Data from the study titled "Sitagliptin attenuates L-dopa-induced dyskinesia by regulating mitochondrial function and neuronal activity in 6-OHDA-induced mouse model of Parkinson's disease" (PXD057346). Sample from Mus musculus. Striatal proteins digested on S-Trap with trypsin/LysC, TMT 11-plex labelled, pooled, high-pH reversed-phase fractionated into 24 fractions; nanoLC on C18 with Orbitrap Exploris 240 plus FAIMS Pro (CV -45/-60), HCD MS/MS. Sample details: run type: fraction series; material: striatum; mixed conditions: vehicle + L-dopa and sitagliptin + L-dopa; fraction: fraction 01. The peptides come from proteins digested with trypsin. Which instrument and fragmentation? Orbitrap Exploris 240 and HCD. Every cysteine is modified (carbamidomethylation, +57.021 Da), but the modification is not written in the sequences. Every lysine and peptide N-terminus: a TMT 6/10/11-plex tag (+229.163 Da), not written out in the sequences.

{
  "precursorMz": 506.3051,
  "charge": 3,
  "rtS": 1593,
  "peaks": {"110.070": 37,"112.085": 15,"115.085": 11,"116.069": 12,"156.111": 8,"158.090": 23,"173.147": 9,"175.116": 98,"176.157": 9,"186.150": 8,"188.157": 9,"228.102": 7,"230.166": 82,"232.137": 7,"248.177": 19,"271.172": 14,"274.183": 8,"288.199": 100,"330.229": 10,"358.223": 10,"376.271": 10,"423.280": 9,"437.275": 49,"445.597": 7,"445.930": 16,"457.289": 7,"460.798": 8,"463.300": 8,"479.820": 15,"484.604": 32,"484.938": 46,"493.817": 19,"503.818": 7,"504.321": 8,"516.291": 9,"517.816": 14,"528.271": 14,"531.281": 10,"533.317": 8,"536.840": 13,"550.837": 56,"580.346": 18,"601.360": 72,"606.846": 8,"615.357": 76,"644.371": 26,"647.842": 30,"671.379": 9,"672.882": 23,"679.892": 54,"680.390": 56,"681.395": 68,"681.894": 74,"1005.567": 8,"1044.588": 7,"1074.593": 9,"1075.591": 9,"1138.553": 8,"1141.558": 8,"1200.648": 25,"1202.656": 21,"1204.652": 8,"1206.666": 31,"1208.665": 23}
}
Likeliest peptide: QGTKINEIR - firm
Modifications: only the fixed ones
Theoretical neutral mass: 1515.9139 Da
Precursor error: -13.4 ppm
Share of listed intensity explained: 39%
Bonds covered: 7 of 8
Organism: Mus musculus
Precursor neutral mass: 1515.893 Da
Fragment matches: 112.085: imm. R-17, 158.090: y1-17, 175.116: y1, 230.166: tag ion, 271.172: y2-17, 288.199: y2, 330.229: a1, 358.223: b1, 437.275: b4^2+, 493.817: b5^2+, 516.291: b3, 531.281: y4, 550.837: b6^2+, 580.346: y8^2+, 606.846: b7-17^2+, 615.357: b7^2+